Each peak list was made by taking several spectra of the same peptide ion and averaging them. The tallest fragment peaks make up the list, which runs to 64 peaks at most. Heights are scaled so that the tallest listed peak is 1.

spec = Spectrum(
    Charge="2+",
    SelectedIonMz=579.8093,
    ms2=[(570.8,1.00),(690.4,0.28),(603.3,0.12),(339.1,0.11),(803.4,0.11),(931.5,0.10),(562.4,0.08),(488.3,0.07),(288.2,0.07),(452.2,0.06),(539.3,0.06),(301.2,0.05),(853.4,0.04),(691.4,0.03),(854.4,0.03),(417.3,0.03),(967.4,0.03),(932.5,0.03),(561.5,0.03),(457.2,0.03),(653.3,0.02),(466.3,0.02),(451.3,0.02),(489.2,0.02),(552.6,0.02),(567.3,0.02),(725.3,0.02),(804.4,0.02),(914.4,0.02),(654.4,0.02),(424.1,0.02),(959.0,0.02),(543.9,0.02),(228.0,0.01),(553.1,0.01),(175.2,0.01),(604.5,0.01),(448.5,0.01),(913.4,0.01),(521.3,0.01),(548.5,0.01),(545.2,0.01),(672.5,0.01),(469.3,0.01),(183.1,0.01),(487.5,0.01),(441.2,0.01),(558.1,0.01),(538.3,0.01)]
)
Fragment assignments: 288.2: y(2), 417.3: y(3), 488.3: y(4), 603.3: y(5), 690.4: y(6), 803.4: y(7), 931.5: y(8), 466.3: y(8) 2+, 339.1: b(3)-NH3, 451.3: b(4)-H2O, 452.2: b(4)-NH3, 539.3: b(5)-NH3, 653.3: b(6)-H2O, 853.4: b(8)-H2O, 967.4: b(9)-NH3, 570.8: precursor-H2O 2+, 489.2: y(4) isotope, 691.4: y(6) isotope, 804.4: y(7) isotope, 932.5: y(8) isotope
Peptide: QVQLSDAEIR, 0.99
PTMs: none; Formula: C48H83N15O18; Theoretical neutral mass: 1157.6041 Da; Explained intensity: 80%; Backbone bonds with an ion: 7 of 9; Protein: Serine/threonine-protein phosphatase PP1-2 (sds21, P23880); Order not shown by the fragments: Q1-V2, I9-R10

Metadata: Sample species: Schizosaccharomyces pombe. Fragmentation was carried out by CID. Low-resolution MS/MS; allow 0.5 m/z on fragment masses.